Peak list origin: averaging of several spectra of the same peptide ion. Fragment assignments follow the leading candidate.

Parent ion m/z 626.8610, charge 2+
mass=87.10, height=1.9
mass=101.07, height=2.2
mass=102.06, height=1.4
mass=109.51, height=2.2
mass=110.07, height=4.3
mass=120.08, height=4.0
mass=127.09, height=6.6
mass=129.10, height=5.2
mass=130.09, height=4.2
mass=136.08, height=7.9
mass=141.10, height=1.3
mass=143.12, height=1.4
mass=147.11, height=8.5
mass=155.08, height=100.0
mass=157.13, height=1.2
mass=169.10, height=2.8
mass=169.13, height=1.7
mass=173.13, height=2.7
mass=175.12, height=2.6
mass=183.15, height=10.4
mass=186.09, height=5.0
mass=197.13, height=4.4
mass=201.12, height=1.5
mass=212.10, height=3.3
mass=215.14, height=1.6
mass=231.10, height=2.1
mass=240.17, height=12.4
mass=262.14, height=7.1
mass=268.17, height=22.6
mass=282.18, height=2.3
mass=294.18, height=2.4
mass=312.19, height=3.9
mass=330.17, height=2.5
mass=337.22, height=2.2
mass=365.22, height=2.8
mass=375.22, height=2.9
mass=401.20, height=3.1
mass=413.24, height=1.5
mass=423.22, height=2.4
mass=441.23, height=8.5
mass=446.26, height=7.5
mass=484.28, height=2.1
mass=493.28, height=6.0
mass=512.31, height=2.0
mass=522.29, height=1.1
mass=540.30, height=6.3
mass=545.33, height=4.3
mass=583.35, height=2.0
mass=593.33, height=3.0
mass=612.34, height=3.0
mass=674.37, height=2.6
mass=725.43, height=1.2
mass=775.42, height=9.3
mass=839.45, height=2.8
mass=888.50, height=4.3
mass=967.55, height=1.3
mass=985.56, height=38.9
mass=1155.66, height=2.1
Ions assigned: y1 +K = 147.11, y2 +D = 262.14, y3 +I = 375.22, y4 +A = 446.26, y5 +V = 545.33, y6 +E = 674.37, y7 +T = 775.42, y8 +L = 888.50, y9 +P = 985.56, y9^2+ = 493.28, y11 +GI = 1155.66, b2 +PG = 155.08, b3 +I = 268.17, b4 +P = 365.22, y1-18 = 129.10, y1-17 = 130.09, y9-18 = 967.55, y9-18^2+ = 484.28, a2 = 127.09, a3 = 240.17, a4 = 337.22, int LT-18 = 197.13, int LT = 215.14, int TE = 231.10, int PLT-18 = 294.18, int PLT = 312.19, int TEV = 330.17, int TEVA = 401.20, int EVAI = 413.24, int PLTE = 441.23, int PLTEV = 540.30, E immonium = 102.06
Ranking:
#1 PGIPLTEVAIDK (almost certain, 99%)
Mods: none
Theoretical neutral mass: 1251.7075 Da
Share of listed intensity explained: 79%
Protein: 3-isopropylmalate dehydratase large subunit (leuC, P0A6A6)
Taxon: Escherichia coli
Residues the ladder does not order: none

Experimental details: The sample was prepared from Escherichia coli. Ion dissociation was performed by HCD.